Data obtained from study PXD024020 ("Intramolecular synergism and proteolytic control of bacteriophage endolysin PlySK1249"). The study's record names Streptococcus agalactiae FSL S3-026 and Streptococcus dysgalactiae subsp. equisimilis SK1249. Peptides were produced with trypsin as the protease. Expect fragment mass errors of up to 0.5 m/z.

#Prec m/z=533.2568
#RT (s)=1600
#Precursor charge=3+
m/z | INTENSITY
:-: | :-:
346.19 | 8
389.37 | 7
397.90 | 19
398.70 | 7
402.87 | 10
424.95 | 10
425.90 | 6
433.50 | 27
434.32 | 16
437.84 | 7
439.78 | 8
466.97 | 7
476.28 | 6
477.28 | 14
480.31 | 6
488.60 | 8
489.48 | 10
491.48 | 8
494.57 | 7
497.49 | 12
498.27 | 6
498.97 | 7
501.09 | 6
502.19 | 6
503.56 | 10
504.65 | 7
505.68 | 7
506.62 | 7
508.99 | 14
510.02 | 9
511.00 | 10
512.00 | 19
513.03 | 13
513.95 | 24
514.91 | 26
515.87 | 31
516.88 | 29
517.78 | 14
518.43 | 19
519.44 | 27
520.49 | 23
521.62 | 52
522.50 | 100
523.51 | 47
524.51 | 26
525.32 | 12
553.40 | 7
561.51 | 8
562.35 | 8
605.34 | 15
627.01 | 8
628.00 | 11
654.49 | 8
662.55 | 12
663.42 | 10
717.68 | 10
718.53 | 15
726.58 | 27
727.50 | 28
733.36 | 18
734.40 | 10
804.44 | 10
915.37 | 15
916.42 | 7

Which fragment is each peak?
346.19 y(3); 477.28 y(4); 605.34 y(5); 733.36 y(6); 804.44 y(7); 402.87 y(7)(2+); 466.97 y(8)(2+); 397.90 b(7)(2+); 433.50 b(8)(2+); 497.49 b(9)(2+); 561.51 b(10)(2+); 627.01 b(11)(2+); 662.55 b(12)(2+); 726.58 b(13)(2+); 734.40 y(6) isotope

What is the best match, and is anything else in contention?
HVNSNNQAQQMAQK
Estimated confidence: confident, 99%
Other candidates: none

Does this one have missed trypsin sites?
There are none.